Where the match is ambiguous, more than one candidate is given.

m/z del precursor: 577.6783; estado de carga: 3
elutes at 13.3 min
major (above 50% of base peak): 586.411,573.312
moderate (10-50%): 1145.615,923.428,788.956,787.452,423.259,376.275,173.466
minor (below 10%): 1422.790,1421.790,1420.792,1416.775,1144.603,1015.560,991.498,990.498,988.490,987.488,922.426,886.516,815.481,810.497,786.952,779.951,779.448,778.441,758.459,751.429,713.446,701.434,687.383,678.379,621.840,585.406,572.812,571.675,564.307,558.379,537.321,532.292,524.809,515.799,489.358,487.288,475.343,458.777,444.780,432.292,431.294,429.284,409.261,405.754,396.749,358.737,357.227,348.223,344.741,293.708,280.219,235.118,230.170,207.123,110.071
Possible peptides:
1) (tmt)-K(tmt)EEAGGDPLK(tmt)	0.99
Modifications: a TMT 6/10/11-plex tag on the N-terminus, a TMT 6/10/11-plex tag on K1 and a TMT 6/10/11-plex tag on K10; Intensity explained: 51%; Backbone bonds with an ion: 9 of 9; Precursor neutral mass: 1730.013 Da
Assigned peaks:
m/z 230.17: intact tag
m/z 293.71: y3²⁺
m/z 358.74: b2²⁺
m/z 376.28: y1
m/z 423.26: b3²⁺
m/z 458.78: b4²⁺
m/z 487.29: b5²⁺
m/z 489.36: y2
m/z 515.80: b6²⁺
m/z 564.31: b7-H2O²⁺
m/z 571.68: precursor-H2O³⁺
m/z 573.31: b7²⁺
m/z 586.41: y3
m/z 621.84: b8²⁺
m/z 678.38: b9²⁺
m/z 701.43: y4
m/z 758.46: y5
m/z 815.48: y6
m/z 886.52: y7
m/z 1015.56: y8
m/z 1144.60: y9
m/z 1145.62: b7
Likely co-fragmented peptide: (tmt)-GTGSFEDPHTVK(tmt) (3+), giving y2 475.34, b4 532.29, y4 713.45, y5 810.50, b7 923.43

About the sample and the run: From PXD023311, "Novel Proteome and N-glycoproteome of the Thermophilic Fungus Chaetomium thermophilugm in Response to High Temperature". The origin of the sample is Thermochaetoides thermophila. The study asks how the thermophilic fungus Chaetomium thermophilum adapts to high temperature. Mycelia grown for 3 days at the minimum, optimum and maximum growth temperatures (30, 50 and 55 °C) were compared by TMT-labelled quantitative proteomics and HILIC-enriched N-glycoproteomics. The sample: strain: CGMCC 3.17990; material: mycelium; medium: CCM medium; time: 3 days growth; temperature: 30, 50 and 55 °C mixed in one TMT set; fraction: 11. The proteins had been digested by trypsin. How were the spectra acquired? On Q Exactive Plus, using HCD.